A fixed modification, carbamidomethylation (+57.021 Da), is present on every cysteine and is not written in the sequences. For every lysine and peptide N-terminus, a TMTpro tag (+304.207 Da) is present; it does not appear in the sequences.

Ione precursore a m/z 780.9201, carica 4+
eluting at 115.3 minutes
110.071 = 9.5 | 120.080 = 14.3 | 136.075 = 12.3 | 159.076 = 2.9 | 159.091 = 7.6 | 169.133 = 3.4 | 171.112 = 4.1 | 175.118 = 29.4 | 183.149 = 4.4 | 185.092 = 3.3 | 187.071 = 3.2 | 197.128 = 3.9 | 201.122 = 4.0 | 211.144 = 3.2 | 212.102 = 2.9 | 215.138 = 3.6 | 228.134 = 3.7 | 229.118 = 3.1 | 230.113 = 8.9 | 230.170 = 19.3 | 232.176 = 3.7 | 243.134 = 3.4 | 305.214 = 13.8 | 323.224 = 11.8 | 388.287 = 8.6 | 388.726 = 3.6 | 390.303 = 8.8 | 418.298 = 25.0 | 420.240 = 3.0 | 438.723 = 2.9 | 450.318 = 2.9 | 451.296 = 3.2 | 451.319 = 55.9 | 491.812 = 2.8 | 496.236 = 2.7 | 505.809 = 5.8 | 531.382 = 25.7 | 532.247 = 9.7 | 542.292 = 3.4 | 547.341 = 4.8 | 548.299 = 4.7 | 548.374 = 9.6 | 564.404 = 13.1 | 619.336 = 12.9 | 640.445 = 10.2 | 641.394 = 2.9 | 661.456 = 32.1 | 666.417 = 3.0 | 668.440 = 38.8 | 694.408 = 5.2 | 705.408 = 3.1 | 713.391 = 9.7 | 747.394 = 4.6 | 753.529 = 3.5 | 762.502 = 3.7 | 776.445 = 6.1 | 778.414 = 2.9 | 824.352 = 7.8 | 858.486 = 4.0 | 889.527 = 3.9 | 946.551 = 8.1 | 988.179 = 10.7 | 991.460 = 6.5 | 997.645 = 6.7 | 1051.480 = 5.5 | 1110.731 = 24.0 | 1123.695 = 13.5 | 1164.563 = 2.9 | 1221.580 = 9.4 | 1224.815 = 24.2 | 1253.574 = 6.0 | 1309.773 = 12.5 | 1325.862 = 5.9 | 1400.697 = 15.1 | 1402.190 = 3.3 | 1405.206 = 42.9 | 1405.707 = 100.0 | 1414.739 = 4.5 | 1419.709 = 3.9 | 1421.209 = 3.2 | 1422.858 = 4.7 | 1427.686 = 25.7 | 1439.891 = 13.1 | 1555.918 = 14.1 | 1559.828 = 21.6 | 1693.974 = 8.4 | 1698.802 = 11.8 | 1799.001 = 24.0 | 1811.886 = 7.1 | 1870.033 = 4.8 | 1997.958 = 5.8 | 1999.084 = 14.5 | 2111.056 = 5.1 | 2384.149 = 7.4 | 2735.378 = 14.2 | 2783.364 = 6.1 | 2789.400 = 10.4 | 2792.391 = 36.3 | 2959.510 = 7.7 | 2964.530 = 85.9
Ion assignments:
| m/z | ion |
|---|---|
| 175.118 | y1 |
| 532.247 | y4 |
| 824.352 | y6 |
| 1051.480 | y8 |
| 1164.563 | y9 |
| 1221.580 | y10 |
| 1405.707 | y12 |
| 1698.802 | y15 |
| 1811.886 | y16 |
| 1997.958 | y17 |
| 2111.056 | y18 |
| 2384.149 | y21 |
| 505.809 | b4^2 |
| 1123.695 | b5 |
| 1309.773 | b6 |
| 1422.858 | b7 |
| 858.486 | b10^2 |
| 136.075 | imm Y |
| 159.091 | imm W |
| 305.214 | whole tag |
Suggested sequence: KGSELWLGVDALGLNIYEQNDR with a sodium ion in place of a proton (+21.982 Da); the site is not settled (confidence 90%)
Taxon: Mus musculus; Precursor neutral mass: 3119.651 Da

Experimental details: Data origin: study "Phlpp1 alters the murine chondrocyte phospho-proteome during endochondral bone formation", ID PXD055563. The sample was prepared from Mus musculus. Sample conditions: material: chondrocytes; extract: total protein (unenriched); fraction: 12. Digested with trypsin. Data acquired on Orbitrap Fusion Lumos.